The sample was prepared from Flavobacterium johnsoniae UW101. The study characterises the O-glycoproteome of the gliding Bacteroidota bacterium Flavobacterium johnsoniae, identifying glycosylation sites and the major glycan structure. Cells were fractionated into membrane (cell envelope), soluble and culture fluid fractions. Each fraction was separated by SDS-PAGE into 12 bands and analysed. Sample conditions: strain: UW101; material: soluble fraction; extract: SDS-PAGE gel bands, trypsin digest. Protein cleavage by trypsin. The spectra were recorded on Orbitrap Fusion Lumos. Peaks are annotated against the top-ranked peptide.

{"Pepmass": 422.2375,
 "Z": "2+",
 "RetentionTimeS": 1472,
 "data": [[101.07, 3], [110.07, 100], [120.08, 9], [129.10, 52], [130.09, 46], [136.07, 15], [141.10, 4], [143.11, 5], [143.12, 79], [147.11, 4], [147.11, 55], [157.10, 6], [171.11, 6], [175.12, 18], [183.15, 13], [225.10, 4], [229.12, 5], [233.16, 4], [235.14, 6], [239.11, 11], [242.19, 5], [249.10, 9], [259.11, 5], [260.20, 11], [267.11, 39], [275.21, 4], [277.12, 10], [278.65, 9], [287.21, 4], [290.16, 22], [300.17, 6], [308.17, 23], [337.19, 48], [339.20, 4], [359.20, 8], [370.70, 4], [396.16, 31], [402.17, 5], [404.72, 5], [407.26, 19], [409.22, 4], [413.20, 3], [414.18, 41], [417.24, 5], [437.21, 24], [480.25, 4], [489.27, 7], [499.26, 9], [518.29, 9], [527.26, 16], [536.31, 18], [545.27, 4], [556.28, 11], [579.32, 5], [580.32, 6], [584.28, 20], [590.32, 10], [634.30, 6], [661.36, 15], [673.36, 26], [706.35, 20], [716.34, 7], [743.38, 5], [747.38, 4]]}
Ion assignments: imm(H) (110.07), imm(F) (120.08), y1-H2O (129.10), y1-NH3 (130.09), a2 (143.12), y1 (147.11), b2 (171.11), int HE-CO (239.11), y2-H2O (242.19), int HE-H2O (249.10), int EF-H2O (259.11), y2 (260.20), int HE (267.11), int EF (277.12), b3-H2O (290.16), b3 (308.17), y5(2+) (337.19), int HEF-H2O (396.16), y3 (407.26), a4 (409.22), int HEF (414.18), b4 (437.21), y4-H2O (518.29), int IHEF (527.26), y4 (536.31), a5 (556.28), b5 (584.28), y5 (673.36)
Matches:
1. GIHEFLK - 99%
PTMs: none
Molecular formula: C40H62N10O10
Theoretical neutral mass: 842.4650 Da
Intensity explained: 75%
Observed mass: 842.460 Da